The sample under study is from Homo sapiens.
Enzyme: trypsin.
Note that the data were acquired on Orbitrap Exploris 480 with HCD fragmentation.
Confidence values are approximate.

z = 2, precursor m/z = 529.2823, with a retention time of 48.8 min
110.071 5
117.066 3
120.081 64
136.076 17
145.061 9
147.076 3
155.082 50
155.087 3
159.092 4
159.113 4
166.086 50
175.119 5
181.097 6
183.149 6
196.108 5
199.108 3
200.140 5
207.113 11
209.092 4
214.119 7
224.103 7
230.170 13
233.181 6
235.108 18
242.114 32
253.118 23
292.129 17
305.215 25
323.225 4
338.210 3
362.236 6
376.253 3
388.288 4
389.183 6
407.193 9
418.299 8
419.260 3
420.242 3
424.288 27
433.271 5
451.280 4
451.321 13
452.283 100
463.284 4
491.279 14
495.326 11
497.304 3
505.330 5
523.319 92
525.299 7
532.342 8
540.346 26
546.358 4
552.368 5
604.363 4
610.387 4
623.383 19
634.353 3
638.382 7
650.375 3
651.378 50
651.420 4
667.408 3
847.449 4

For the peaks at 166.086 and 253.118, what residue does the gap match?
It works out to 87.032, which fits serine (S) (residue mass 87.032).

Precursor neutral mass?
1056.550 Da, from (m/z − 1.00728) × 2.

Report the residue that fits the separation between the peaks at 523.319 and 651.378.
The spacing comes out at 128.059. That corresponds to glutamine (Q), residue mass 128.059.

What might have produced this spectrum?
(+304.21)-FAQPGSF
Reliability: 90%

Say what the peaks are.
117.066 = GS-28 internal; 120.081 = imm(F); 145.061 = GS internal; 155.082 = PG internal; 166.086 = y1; 224.103 = PGS-18 internal; 235.108 = y2-18; 242.114 = PGS internal; 253.118 = y2; 292.129 = y3-18; 305.215 = cleaved tag; 389.183 = y4-18; 407.193 = y4; 424.288 = a1; 452.283 = b1; 495.326 = a2; 523.319 = b2; 623.383 = a3; 634.353 = b3-17; 651.378 = b3